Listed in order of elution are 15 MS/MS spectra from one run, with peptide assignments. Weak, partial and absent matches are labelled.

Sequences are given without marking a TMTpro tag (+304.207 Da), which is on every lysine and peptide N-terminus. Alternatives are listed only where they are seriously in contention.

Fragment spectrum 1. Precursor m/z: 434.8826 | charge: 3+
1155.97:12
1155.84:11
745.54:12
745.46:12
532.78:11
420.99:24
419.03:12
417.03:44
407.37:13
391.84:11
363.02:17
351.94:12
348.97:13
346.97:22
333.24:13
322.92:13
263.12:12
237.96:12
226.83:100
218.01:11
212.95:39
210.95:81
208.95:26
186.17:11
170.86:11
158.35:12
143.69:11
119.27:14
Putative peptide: no confident match

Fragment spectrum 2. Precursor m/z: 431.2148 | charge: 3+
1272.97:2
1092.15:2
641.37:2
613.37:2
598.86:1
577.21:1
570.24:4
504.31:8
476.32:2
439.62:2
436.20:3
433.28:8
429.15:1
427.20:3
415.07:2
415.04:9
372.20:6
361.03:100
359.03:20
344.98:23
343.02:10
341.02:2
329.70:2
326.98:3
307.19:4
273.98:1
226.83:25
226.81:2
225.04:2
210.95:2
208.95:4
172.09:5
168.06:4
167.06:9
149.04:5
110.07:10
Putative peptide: unassigned

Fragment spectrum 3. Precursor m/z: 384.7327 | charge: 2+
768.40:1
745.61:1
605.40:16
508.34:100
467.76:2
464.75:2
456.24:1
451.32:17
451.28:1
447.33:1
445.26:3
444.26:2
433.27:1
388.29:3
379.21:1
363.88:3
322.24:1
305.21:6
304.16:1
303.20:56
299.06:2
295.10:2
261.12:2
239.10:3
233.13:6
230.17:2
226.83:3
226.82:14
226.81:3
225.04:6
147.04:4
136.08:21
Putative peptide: not identified

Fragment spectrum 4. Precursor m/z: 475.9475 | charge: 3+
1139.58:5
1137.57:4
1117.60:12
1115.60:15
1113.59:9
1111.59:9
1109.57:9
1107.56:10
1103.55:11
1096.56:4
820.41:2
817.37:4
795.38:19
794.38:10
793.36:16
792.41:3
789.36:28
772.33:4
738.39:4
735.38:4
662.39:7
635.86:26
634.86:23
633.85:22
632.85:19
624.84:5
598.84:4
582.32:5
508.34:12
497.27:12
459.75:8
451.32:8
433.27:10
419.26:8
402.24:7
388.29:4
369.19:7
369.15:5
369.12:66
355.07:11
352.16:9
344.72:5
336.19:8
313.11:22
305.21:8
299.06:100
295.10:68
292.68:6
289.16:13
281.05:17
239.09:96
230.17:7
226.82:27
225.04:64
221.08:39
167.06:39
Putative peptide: QVRDDGK, 75%
Annotated peaks: 451.32 y1, 508.34 y2, 738.39 y4, 433.27 b1, 344.72 b3++, 402.24 b4++, 459.75 b5++, 305.21 intact tag

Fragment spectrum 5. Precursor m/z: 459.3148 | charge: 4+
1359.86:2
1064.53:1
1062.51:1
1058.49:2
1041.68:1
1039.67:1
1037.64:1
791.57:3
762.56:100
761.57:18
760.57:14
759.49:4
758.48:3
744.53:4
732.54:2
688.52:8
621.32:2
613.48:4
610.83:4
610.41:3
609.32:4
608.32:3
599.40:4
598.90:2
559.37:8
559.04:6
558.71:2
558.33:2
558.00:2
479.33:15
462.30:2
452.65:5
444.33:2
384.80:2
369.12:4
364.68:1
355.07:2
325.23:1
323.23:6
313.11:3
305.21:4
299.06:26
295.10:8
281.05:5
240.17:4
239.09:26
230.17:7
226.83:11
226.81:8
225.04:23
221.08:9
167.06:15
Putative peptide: unidentified

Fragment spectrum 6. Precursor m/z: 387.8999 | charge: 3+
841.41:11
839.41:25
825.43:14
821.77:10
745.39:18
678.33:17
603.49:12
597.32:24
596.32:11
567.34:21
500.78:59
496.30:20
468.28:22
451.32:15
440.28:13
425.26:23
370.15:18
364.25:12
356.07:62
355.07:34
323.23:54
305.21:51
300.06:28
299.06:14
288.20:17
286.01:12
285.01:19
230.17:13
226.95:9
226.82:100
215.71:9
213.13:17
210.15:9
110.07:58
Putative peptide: unknown

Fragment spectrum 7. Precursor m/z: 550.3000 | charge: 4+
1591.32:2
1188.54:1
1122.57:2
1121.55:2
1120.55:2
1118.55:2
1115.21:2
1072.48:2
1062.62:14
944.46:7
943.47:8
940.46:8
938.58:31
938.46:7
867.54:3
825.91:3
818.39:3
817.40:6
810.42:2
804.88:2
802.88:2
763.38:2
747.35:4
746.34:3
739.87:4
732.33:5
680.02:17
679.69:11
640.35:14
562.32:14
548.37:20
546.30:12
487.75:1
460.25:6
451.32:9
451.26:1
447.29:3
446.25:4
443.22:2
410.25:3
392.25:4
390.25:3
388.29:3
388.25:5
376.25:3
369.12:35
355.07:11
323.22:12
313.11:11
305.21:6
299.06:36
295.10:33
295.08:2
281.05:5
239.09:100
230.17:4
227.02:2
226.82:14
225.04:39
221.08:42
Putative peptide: AADNSRPFSERDPK, 95%
Mods: only the fixed ones
Calculated monoisotopic mass: 2197.1737 Da
Matched intensity: 17%
Bonds covered: 8 of 13
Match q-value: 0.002
Annotated peaks: 451.32 y1, 548.37 y2, 410.25 y4++, 640.35 y8++, 546.30 y11+++, 376.25 b1, 447.29 b2, 562.32 b3, 763.38 b5, 460.25 b6++, 825.91 b12++, 810.42 y11-NH3++, 817.40 b12-NH3++, 305.21 intact tag

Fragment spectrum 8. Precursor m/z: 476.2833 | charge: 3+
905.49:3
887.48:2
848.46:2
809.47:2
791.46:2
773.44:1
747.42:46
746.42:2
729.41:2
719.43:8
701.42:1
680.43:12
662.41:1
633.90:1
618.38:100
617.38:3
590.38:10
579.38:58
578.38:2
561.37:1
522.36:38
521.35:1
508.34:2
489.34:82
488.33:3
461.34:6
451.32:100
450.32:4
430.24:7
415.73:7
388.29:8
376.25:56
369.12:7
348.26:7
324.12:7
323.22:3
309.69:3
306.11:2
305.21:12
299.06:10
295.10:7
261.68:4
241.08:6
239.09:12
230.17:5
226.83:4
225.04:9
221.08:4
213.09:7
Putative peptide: ALEETGAK, 98%
Mods: only the fixed ones
Calculated monoisotopic mass: 1425.8324 Da
Matched intensity: 81%
Bonds covered: 7 of 7
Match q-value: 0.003
Annotated peaks: 451.32 y1, 522.36 y2, 261.68 y2++, 579.38 y3, 680.43 y4, 809.47 y5, 376.25 b1, 489.34 b2, 618.38 b3, 747.42 b4, 848.46 b5, 905.49 b6, 561.37 y3-H2O, 662.41 y4-H2O, 791.46 y5-H2O, 729.41 b4-H2O, 887.48 b6-H2O, 348.26 a1, 461.34 a2, 590.38 a3, 719.43 a4, 305.21 intact tag

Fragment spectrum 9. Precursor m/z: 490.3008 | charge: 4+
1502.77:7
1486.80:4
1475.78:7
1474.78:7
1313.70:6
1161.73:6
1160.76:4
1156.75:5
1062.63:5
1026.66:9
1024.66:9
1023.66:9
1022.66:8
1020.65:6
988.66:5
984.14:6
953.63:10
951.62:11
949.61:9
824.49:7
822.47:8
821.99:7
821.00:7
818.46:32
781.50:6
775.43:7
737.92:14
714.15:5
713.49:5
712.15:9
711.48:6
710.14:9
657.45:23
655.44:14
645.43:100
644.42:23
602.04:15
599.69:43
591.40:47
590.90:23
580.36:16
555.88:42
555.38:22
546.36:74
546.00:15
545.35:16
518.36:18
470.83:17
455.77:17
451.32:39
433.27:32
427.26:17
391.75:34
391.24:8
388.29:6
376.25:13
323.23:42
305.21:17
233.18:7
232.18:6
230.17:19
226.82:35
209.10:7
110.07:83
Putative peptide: no confident match

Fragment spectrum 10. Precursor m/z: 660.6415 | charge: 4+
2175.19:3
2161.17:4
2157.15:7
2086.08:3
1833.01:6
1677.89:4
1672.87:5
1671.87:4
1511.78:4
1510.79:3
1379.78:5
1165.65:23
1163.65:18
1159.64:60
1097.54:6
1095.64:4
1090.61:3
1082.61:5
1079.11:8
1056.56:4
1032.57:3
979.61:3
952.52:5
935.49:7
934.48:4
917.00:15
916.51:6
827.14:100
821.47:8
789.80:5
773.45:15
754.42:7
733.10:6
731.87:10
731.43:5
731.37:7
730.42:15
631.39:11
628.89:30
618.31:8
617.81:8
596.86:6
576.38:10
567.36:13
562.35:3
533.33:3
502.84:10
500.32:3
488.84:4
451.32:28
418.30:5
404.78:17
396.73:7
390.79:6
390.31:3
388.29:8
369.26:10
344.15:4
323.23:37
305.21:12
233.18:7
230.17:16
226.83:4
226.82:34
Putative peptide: no peptide assigned

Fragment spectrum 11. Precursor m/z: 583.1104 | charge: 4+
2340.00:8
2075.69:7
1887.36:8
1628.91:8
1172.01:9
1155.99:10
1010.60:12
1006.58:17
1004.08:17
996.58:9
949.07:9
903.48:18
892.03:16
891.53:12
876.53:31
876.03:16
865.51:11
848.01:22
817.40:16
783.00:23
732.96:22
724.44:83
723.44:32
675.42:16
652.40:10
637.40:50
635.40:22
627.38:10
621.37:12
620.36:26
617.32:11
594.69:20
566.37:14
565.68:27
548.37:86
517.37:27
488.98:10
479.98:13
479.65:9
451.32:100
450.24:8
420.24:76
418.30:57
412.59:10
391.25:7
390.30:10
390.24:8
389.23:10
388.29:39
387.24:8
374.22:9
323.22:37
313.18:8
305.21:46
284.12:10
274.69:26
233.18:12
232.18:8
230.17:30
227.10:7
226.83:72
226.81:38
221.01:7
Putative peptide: DFRKPLVVMSPK, 55%
Annotated peaks: 451.32 y1, 548.37 y2, 274.69 y2++, 635.40 y3, 865.51 y5, 637.40 y11+++, 420.24 b1, 732.96 b7++, 488.98 b7+++, 848.01 b9++, 565.68 b9+++, 891.53 b10++, 594.69 b10+++, 305.21 intact tag, 892.03 b10++ isotope

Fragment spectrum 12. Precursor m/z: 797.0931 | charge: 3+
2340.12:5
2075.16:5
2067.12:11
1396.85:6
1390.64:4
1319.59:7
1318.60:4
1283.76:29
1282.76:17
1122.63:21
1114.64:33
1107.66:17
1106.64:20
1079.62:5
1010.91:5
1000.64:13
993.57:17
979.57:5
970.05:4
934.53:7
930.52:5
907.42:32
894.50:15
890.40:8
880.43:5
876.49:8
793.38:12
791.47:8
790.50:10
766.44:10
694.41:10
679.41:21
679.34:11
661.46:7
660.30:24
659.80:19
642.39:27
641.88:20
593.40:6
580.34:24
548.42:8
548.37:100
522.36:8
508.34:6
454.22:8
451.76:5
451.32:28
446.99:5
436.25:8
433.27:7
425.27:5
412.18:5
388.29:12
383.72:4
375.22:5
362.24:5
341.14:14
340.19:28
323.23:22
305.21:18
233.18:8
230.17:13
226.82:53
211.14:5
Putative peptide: MNENNPENAAPIEIPK, 99%
Mods: only the fixed ones
Calculated monoisotopic mass: 2388.2604 Da
Matched intensity: 34%
Bonds covered: 10 of 15
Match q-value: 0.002
Annotated peaks: 451.32 y1, 548.37 y2, 661.46 y3, 790.50 y4, 1000.64 y6, 436.25 b1, 679.34 b3, 793.38 b4, 907.42 b5, 1318.60 b9, 890.40 b5-NH3, 340.19 int PIE, 341.14 int NPE, 412.18 int PENA, 305.21 intact tag, 1319.59 b9 isotope

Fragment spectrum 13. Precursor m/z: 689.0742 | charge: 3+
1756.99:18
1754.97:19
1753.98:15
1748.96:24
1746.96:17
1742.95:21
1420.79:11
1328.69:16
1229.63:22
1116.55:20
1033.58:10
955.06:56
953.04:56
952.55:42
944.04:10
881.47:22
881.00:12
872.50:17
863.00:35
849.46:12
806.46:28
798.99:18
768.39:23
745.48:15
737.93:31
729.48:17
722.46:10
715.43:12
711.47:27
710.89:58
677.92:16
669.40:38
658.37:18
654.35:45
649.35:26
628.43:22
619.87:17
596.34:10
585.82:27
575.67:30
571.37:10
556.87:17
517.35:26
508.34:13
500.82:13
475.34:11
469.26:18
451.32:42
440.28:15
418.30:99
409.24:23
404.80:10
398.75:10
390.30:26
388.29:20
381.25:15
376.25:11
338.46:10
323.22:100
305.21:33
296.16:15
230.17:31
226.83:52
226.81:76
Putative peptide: KVLYGQGLEFFR, 90%
Mods: only the fixed ones
Calculated monoisotopic mass: 2064.2017 Da
Matched intensity: 14%
Bonds covered: 7 of 11
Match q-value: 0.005
Annotated peaks: 469.26 y3, 768.39 y6, 1116.55 y9, 1229.63 y10, 1328.69 y11, 475.34 b3++, 556.87 b4++, 677.92 b7++, 798.99 b9++, 669.40 b7-NH3++, 305.21 intact tag

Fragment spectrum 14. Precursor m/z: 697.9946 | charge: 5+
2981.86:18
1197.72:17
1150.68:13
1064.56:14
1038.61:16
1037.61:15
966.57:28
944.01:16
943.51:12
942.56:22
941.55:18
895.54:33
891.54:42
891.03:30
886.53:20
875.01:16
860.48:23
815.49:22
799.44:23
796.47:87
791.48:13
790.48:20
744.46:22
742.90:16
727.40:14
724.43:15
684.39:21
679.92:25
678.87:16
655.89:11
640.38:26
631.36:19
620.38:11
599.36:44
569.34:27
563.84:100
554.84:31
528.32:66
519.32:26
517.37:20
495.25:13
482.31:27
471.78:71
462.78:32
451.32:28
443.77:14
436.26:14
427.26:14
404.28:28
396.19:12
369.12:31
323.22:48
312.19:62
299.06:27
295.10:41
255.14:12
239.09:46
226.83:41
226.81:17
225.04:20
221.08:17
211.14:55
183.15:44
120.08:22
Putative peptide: unknown

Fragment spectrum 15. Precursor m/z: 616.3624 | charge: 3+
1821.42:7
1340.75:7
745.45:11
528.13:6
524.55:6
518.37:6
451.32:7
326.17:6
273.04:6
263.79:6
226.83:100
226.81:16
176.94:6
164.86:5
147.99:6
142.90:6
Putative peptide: not identified

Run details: The sample is from Bdellovibrio bacteriovorus HD100. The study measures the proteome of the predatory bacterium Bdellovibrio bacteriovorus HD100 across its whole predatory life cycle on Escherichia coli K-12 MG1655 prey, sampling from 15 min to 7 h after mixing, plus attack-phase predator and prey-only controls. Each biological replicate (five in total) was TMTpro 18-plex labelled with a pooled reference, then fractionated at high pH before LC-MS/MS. Conditions of this sample: strain: HD100 and K-12 MG1655; material: cell pellet; genotype: wild type; medium: Ca/HEPES buffer. Cleaved with trypsin. Acquisition was done on Orbitrap Fusion Lumos.